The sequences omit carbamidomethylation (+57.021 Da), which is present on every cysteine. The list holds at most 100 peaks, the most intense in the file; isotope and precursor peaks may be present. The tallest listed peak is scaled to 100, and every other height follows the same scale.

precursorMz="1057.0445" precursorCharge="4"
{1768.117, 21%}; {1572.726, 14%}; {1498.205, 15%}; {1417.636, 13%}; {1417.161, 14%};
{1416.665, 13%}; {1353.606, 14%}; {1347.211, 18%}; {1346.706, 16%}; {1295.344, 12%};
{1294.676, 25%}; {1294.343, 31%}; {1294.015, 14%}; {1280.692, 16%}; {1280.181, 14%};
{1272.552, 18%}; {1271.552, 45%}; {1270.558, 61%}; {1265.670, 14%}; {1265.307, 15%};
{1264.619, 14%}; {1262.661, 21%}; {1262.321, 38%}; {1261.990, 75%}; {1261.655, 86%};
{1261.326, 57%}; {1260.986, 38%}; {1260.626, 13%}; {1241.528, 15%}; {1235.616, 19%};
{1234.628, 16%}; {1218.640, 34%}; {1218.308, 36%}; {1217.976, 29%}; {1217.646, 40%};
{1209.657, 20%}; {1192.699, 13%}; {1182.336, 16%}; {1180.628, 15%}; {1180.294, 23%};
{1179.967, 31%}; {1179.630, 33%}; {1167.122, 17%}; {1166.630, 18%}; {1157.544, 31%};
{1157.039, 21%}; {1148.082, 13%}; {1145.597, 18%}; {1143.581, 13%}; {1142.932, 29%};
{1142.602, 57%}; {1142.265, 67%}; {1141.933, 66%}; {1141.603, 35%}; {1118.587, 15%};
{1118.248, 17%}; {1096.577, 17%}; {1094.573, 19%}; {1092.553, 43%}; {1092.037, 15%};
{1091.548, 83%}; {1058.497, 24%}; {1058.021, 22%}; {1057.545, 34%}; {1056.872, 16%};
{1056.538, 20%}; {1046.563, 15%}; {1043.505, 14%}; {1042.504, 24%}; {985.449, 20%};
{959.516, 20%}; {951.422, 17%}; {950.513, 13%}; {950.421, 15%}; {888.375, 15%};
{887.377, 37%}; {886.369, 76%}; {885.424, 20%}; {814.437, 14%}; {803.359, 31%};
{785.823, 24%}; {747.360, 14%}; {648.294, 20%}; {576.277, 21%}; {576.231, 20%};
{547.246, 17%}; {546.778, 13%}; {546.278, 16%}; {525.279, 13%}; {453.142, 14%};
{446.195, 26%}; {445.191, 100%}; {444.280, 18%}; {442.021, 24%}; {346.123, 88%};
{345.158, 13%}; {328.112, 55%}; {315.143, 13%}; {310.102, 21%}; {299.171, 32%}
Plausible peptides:
1. (ac)-SSEVMNIAALGRPFTLGMLYDARKDELIPGFTLWDQK [probable, 90%]
PTMs: acetylation on the N-terminus
Chemical formula: C191H298N48O56S2
Calculated monoisotopic mass: 4224.1388 Da
Backbone bonds with an ion: 6 of 36
Neutral mass: 4224.149 Da
Residues the ladder does not order: S1-E3, N6-I7, A8-I28, P29-L33, W34-K37
Fragment annotation: 576.277 is y4 | 1091.548 is y9 | 546.278 is y9^2+ | 1141.603 is y30^3+ | 1260.986 is y33^3+ | 1294.015 is y34^3+ | 346.123 is b3 | 445.191 is b4 | 576.231 is b5 | 803.359 is b7 | 1145.597 is y19-18^2+ | 328.112 is b3-18 | 299.171 is int(NIA) | 345.158 is int(VMN) | 446.195 is b4 iso1 | 546.778 is y9^2+ iso1 | 1092.553 is y9 iso1 | 1141.933 is y30^3+ iso1 | 1142.265 is y30^3+ iso2 | 1142.602 is y30^3+ iso3 | 1261.326 is y33^3+ iso1 | 1261.655 is y33^3+ iso2 | 1261.990 is y33^3+ iso3 | 1294.343 is y34^3+ iso1 | 1294.676 is y34^3+ iso2

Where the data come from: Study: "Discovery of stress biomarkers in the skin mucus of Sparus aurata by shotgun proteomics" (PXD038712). Species of origin: Sparus aurata. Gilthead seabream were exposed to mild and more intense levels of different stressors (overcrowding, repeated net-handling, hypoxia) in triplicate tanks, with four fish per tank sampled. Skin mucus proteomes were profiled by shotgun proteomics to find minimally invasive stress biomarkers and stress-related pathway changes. Experimental condition: material: skin mucus; treatment: hypoxia. Protease used: trypsin. What were the spectra measured on? Q Exactive.